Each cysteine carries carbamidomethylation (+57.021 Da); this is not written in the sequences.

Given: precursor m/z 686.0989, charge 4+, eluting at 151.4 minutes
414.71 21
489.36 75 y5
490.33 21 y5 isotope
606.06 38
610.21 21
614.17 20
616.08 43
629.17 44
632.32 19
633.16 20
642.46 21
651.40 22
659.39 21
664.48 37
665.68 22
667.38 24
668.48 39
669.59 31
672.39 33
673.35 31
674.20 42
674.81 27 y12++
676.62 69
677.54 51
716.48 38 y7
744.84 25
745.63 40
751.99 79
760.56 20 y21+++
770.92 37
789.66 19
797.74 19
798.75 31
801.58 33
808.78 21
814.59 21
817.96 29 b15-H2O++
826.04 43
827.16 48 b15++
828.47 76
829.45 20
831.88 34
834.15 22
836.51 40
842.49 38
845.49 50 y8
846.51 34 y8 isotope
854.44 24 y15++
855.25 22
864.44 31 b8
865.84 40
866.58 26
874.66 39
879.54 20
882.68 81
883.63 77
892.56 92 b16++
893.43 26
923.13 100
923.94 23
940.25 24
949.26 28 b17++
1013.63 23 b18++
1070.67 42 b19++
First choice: TFTIQDTGIGMTKEEMIENLGTIAK (confidence 99%)
PTMs: none | Chemical formula: C118H197N29O41S2 | Precursor mass error: +0.1 ppm | Intensity explained: 25% | Cleavages seen: 10 of 24 | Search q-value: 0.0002 | Precursor neutral mass: 2740.366 Da

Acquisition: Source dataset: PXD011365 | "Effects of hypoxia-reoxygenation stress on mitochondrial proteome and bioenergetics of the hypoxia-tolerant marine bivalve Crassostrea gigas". The biological source of the sample is Magallana gigas. The sample: material: gill mitochondria; extract: phosphoprotein-enriched mitochondrial proteins. Proteins were subjected to digestion with trypsin. Fragmentation was done with CID. The fragment scans are low resolution (about ±0.5 m/z).